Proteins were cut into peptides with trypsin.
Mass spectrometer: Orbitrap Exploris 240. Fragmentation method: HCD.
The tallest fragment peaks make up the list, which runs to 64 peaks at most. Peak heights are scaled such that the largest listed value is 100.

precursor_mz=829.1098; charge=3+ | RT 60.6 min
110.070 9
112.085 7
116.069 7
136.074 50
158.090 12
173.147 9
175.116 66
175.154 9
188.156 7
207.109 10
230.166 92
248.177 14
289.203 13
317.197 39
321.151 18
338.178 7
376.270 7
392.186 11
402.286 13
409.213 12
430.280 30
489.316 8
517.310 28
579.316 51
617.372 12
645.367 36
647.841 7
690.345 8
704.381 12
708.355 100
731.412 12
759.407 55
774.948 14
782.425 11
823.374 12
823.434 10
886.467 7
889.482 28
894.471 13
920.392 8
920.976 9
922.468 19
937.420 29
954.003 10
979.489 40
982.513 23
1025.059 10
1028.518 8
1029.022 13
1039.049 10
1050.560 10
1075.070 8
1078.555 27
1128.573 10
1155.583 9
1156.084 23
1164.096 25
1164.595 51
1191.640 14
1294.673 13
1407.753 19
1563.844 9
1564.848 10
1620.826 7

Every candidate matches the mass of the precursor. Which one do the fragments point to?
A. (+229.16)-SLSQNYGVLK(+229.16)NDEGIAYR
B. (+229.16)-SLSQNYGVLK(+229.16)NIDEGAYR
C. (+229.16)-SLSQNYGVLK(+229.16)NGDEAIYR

(+229.16)-SLSQNYGVLK(+229.16)NDEGIAYR, candidate A. Matched fragment ions of the b and y series: 27 for A, 22 for B and 22 for C.

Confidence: 99%
Fragment ions:
112.09: R-NH3 immonium
136.07: Y immonium
158.09: y1-NH3
175.12: y1
230.17: tag ion
289.20: a1
317.20: b1
321.15: y2-NH3
338.18: y2
392.19: y3-NH3
402.29: a2
409.21: y3
430.28: b2
489.32: a3
517.31: b3
579.32: y5
617.37: a4
645.37: b4
647.84: y9(2+)
690.35: y6-H2O
704.38: y10(2+)
708.36: y6
731.41: a5
759.41: b5
774.95: b10(2+)
782.43: y12(2+)
823.37: y7
823.43: parent-NH3(3+)
889.48: b12(2+)
894.47: a6
920.39: y8-NH3
920.98: y14(2+)
922.47: b6
937.42: y8
954.00: b13(2+)
979.49: b7
982.51: b14(2+)
1028.52: y16(2+)
1029.02: y16(2+) M+1
1039.05: b15(2+)
1050.56: a8
1078.56: b8
1191.64: b9
1294.67: y9
1407.75: y10
1563.84: y12
1564.85: y12 M+1